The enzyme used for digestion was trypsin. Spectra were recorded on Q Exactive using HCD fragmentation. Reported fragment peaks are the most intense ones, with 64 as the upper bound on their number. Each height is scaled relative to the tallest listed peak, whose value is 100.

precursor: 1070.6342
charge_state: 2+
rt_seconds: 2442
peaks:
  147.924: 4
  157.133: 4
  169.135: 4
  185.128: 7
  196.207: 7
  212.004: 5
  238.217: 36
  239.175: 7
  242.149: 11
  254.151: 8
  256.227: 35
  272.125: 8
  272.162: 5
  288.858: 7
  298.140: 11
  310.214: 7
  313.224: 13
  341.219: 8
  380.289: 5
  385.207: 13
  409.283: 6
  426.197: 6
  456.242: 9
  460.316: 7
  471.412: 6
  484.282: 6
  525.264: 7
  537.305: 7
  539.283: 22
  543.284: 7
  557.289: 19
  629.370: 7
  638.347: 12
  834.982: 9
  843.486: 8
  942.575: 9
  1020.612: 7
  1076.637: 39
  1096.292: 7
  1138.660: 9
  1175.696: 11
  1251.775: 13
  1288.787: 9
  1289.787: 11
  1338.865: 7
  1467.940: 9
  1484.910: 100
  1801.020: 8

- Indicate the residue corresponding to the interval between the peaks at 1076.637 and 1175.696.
  The match is valine (V): gap 99.059, residue mass 99.068.

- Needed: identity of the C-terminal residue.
  Lysine [K].

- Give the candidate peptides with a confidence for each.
  ALGVDTVPVLVGPVSYLLLSK, 0.99

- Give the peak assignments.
  a2 (157.133), b2 (185.128), b3 (242.149), int(VGP) (254.151), int(GVD) (272.125), int(PVL) (310.214), a4 (313.224), b4 (341.219), int(LGVD) (385.207), int(VPVL) (409.283), b5 (456.242), y4 (460.316), b6-H2O (539.283), b6 (557.289), b7-H2O (638.347), y10 (1076.637), y11 (1175.696), y12 (1288.787), y12 iso1 (1289.787), y14 (1484.910)

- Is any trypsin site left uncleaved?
  None were missed.

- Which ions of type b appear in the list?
  b2, b3, b4, b5 and b6.